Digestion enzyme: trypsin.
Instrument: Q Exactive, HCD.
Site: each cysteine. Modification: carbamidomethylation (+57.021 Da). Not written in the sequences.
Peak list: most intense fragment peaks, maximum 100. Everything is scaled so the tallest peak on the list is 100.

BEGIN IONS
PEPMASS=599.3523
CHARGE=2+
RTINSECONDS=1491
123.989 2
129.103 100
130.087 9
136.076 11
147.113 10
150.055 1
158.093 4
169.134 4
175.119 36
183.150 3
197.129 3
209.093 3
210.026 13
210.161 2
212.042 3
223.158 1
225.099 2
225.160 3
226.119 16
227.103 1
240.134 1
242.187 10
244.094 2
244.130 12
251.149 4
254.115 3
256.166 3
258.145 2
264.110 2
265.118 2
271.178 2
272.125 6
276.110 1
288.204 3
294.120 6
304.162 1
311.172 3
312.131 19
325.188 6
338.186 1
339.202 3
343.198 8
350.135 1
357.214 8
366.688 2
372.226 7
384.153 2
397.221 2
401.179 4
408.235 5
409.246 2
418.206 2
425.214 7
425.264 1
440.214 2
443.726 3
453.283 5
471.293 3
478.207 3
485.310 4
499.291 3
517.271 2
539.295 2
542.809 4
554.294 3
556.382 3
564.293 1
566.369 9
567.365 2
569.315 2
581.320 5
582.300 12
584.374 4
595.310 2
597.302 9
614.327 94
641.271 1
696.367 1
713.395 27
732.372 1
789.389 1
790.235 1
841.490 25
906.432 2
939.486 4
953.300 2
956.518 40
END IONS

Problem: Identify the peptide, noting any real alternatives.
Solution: LKDKVPVNER
Conf.: secure, 99%
Competing matches: none

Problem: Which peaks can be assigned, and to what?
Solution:
m/z 158.093: y1-NH3+
m/z 169.134: VP-CO internal
m/z 175.119: y1+
m/z 197.129: VP internal
m/z 225.160: b2-NH3+
m/z 242.187: b2+
m/z 244.094: NE internal
m/z 244.130: KD internal
m/z 304.162: y2+
m/z 311.172: PVN internal
m/z 339.202: b3-H2O+
m/z 343.198: DKV internal
m/z 357.214: b3+
m/z 372.226: KDK internal
m/z 401.179: y3-NH3+
m/z 418.206: y3+
m/z 440.214: PVNE internal
m/z 471.293: KDKV internal
m/z 485.310: b4+
m/z 517.271: y4+
m/z 542.809: y9++
m/z 556.382: a5+
m/z 566.369: b5-H2O+
m/z 584.374: b5+
m/z 597.302: y5-NH3+
m/z 614.327: y5+
m/z 696.367: y6-NH3+
m/z 713.395: y6+
m/z 841.490: y7+
m/z 939.486: y8-NH3+
m/z 956.518: y8+

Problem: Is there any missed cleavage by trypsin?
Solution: 2, located after K2 and K4.

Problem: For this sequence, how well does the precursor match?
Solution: With a calculated m/z of 599.3511, the error comes to +1.9 ppm.

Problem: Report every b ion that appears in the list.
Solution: b2, b3, b4 and b5.

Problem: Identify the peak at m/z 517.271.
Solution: m/z: 517.271 | Ion: y4+ | Description: the last 4 residues (VNER), charge 1+